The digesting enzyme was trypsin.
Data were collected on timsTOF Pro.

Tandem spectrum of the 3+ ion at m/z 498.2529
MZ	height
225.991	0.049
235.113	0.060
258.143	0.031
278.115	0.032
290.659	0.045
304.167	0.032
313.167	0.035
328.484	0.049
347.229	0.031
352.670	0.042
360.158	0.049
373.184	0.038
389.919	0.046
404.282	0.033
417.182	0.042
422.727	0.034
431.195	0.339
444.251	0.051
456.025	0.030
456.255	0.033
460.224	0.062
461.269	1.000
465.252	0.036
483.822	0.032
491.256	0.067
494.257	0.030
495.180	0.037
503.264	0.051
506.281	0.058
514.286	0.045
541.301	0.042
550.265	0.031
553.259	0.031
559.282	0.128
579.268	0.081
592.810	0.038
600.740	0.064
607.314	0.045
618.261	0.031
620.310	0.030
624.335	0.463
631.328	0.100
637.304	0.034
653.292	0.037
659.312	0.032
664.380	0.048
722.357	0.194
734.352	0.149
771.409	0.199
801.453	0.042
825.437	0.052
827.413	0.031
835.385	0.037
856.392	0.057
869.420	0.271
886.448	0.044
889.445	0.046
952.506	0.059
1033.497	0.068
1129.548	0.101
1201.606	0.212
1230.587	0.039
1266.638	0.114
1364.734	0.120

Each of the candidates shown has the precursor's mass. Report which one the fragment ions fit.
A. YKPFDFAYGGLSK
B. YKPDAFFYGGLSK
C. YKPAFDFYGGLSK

C: YKPAFDFYGGLSK.

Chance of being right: 0.99
Peak identities:
347.229 → y3
461.269 → y5
624.335 → y6
771.409 → y7
886.448 → y8
1033.497 → y9
1201.606 → y11
607.314 → b5
304.167 → b5++
722.357 → b6
869.420 → b7
444.251 → y5-NH3
352.670 → b6-H2O++
258.143 → int GLS
278.115 → int YGG
431.195 → int PAFD